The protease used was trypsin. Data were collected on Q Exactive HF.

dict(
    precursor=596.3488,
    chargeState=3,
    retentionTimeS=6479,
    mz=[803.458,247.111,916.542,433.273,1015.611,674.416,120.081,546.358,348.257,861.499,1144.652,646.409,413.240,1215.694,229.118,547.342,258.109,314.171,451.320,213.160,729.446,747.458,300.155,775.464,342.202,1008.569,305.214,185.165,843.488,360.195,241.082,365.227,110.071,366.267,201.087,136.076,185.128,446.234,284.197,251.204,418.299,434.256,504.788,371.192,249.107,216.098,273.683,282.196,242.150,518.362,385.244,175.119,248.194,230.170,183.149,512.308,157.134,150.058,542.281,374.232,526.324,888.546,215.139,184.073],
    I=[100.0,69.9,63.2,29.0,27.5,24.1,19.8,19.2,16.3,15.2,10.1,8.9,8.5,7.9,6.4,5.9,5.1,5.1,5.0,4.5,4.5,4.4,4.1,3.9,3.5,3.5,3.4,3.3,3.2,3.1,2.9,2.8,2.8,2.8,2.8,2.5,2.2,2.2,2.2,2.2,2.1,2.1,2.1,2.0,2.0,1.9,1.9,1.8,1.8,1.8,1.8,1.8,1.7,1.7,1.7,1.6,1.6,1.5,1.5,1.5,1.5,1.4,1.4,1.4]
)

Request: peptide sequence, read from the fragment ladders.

Precursor (3+) at m/z 596.3488: neutral mass 1786.025 Da.

The y ions, taken from the C-terminus, build up from water plus a proton (19.018):
y1 150.058: +131.040 = M
y2 247.111: +97.053 = P
y3 360.195: +113.084 = L/I
Subtracting the last y ion from MH+: 1426.84 = an unread stretch

The b ions, taken from the N-terminus, build up from a proton (1.007):
b1 433.273: +432.266 = Q with the terminal +304.21
b2 546.358: +113.085 = L/I
b3 674.416: +128.058 = Q
b4 803.458: +129.042 = E
b5 916.542: +113.084 = L/I
b6 1015.611: +99.069 = V
b7 1144.652: +129.041 = E
b8 1215.694: +71.042 = A

From b 1215.694, y 360.195 and the neutral mass: 212.15 = a gap that could be L/I + V

The steps fix (+304.21)-QLQELVEA[gap 212.15]LPM, where a mass stands for residues that they leave open. Mass does not tell L from I, so L stands for either.

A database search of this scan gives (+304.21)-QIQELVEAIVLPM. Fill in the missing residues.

212.15 Da is IV, whose residues add up to 212.152.
The peptide's calculated mass is 1786.023 Da.

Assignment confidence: 0.99
Explained peaks:
803.458	b4
247.111	y2
916.542	b5
433.273	b1
1015.611	b6
674.416	b3
546.358	b2
1144.652	b7
413.240	int. LVEA
1215.694	b8
229.118	int. VE
258.109	int. QE
314.171	int. EAI
213.160	int. LV
300.155	int. VEA
775.464	a4
342.202	int. ELV
305.214	cleaved tag
185.165	int. LV-CO
360.195	y3
201.087	int. EA
185.128	int. AI
284.197	int. AIV
371.192	int. IQE
242.150	int. IQ
518.362	a2
157.134	int. AI-CO
150.058	y1
888.546	a5